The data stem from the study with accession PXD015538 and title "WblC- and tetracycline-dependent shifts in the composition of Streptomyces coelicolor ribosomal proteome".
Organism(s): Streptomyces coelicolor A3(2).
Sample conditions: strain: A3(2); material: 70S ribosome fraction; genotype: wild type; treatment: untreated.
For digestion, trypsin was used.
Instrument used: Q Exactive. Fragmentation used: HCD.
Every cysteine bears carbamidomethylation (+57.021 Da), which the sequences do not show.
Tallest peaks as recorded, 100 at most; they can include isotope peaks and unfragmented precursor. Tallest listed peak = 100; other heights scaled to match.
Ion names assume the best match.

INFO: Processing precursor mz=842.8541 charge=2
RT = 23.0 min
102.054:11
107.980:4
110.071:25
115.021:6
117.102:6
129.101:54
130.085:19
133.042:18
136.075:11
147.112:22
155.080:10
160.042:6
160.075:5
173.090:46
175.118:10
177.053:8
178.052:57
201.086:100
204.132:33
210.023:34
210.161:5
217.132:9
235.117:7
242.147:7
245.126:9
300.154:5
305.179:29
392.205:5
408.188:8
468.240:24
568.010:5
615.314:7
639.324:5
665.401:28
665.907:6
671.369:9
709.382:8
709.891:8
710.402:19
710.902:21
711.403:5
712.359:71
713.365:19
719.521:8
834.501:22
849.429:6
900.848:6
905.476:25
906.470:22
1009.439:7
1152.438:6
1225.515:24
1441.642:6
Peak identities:
102.054: E immonium
110.071: H immonium
129.101: y1-H2O
130.085: y1-NH3
133.042: C(cam) immonium
136.075: Y immonium
147.112: y1
173.090: a2
201.086: b2
204.132: y2
217.132: int(PF-CO)
235.117: int(HP)
245.126: int(PF)
300.154: b3
305.179: y3
408.188: int(PFY)
468.240: y4
615.314: y5
712.359: y6
713.365: y6 13C
849.429: y7
1009.439: y8
1225.515: y10
Match: AEVCSECHPFYTGK
Match probability: 99%
Mods: only the fixed ones | Precursor mass error: -5.0 ppm | Matched intensity: 60% | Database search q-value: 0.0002 | Protein: Large ribosomal subunit protein bL31 (rpmE, Q9K4E5) | Residues: 35-48 | Organism: Streptomyces coelicolor | Observed mass: 1683.694 Da